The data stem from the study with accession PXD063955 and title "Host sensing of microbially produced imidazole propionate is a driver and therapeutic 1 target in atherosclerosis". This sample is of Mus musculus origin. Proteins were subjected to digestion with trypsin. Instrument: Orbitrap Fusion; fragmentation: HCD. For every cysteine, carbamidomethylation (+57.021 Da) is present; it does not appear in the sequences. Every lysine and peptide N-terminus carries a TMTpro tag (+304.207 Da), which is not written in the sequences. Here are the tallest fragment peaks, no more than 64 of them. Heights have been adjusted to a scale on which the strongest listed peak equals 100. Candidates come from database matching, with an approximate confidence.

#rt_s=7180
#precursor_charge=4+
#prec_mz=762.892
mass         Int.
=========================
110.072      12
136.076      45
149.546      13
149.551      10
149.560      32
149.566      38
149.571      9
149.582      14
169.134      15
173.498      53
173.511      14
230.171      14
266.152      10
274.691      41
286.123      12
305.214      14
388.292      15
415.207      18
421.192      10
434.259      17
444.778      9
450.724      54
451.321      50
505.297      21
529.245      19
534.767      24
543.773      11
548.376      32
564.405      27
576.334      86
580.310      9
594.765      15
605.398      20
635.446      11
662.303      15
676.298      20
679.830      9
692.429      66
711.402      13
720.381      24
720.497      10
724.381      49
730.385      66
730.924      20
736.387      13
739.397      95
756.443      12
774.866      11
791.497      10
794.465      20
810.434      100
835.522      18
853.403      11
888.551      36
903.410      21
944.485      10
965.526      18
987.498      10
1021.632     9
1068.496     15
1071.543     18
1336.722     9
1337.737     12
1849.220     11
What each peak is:
mz,ion
110.072,imm. H
136.076,imm. Y
266.152,int. APP
274.691,y2^2
286.123,int. PGM
305.214,whole tag
434.259,b1
444.778,y6^2
451.321,y1
505.297,b2
548.376,y2
576.334,b3
605.398,y3
692.429,y4
711.402,a4
739.397,b4
791.497,y5
810.434,b5
888.551,y6
987.498,y16^2
1071.543,y18^2
1336.722,y10
1337.737,y10 iso1
Possible peptides:
1. EAAYAPPASGNQNHPGMYPVSGPK 99%
Intensity explained: 48% | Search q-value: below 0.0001 | Protein: Lipoma-preferred partner homolog (Lpp, Q8BFW7) | Protein positions: 330-353 | Measured neutral mass: 3047.539 Da | Residues the ladder does not order: P7-A8, S9-H14, P15-Y18